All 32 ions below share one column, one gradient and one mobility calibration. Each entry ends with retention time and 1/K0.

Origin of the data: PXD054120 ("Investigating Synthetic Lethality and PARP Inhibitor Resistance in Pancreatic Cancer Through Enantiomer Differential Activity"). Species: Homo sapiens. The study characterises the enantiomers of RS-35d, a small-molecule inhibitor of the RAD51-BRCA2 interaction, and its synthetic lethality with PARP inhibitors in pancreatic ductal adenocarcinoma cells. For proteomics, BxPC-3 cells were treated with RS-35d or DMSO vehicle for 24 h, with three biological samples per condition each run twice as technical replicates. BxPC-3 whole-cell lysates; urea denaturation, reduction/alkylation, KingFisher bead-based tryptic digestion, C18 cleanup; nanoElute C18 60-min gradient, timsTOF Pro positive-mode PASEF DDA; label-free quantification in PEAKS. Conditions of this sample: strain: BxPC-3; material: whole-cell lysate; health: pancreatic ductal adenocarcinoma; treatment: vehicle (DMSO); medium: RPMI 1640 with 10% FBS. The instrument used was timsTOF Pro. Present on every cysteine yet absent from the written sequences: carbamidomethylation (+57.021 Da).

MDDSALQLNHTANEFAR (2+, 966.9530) RT 32.0 min; 1/K0 = 1.129
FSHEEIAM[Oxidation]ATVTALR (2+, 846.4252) RT 31.1 min; 1/K0 = 1.080
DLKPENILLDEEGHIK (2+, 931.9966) RT 36.7 min; 1/K0 = 1.122
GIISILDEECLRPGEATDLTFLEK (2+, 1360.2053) RT 52.3 min; 1/K0 = 1.392
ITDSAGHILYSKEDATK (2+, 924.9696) RT 20.3 min; 1/K0 = 1.144
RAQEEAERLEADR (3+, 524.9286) RT 14.8 min; 1/K0 = 0.820
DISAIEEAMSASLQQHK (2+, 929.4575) RT 45.0 min; 1/K0 = 1.187
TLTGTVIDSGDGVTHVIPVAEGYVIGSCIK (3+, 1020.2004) RT 49.0 min; 1/K0 = 1.265
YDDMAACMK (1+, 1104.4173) RT 21.6 min; 1/K0 = 1.149
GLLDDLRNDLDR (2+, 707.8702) RT 44.7 min; 1/K0 = 1.021
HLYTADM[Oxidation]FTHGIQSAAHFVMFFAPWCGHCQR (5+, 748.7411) RT 55.6 min; 1/K0 = 0.977
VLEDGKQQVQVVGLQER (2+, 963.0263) RT 27.3 min; 1/K0 = 1.156
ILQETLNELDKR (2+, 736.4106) RT 30.2 min; 1/K0 = 1.066
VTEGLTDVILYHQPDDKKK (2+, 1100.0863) RT 29.4 min; 1/K0 = 1.218
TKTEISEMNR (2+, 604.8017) RT 14.1 min; 1/K0 = 0.898
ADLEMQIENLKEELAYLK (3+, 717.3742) RT 52.7 min; 1/K0 = 0.941
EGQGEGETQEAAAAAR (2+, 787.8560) RT 16.2 min; 1/K0 = 1.013
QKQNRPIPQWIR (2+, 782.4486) RT 22.1 min; 1/K0 = 1.035
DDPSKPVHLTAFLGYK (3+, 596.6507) RT 35.6 min; 1/K0 = 0.874
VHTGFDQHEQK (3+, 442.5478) RT 7.9 min; 1/K0 = 0.751
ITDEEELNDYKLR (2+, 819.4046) RT 27.4 min; 1/K0 = 1.084
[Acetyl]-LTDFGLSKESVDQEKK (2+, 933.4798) RT 13.8 min; 1/K0 = 1.169
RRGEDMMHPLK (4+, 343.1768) RT 14.3 min; 1/K0 = 0.715
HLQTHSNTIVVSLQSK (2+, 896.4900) RT 21.8 min; 1/K0 = 1.134
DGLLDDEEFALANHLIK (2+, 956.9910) RT 49.7 min; 1/K0 = 1.232
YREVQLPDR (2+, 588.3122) RT 20.3 min; 1/K0 = 0.877
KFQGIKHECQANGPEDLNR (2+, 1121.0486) RT 16.7 min; 1/K0 = 1.182
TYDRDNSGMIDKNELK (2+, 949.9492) RT 19.6 min; 1/K0 = 1.118
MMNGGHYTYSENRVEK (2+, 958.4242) RT 16.6 min; 1/K0 = 1.132
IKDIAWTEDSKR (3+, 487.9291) RT 19.4 min; 1/K0 = 0.786
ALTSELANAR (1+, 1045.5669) RT 23.4 min; 1/K0 = 1.193
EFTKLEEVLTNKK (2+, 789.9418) RT 29.8 min; 1/K0 = 1.065